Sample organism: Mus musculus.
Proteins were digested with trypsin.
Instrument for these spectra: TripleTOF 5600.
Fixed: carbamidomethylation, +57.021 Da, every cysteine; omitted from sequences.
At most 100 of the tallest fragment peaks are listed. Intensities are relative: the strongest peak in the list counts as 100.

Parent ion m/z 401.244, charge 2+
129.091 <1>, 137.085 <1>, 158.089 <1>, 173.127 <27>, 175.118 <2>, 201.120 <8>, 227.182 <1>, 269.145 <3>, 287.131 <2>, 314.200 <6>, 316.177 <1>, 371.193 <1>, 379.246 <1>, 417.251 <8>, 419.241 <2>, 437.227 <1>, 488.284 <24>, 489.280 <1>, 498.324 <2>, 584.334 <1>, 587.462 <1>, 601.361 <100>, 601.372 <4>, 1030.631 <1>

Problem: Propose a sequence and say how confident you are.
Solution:
  SILALER (prob. 99%)

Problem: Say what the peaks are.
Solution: 175.118 -> y1; 417.251 -> y3; 488.284 -> y4; 601.372 -> y5; 201.120 -> b2; 498.324 -> b5; 158.089 -> y1-NH3; 287.131 -> y2-NH3; 584.334 -> y5-NH3; 173.127 -> a2

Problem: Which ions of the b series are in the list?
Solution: b2 and b5.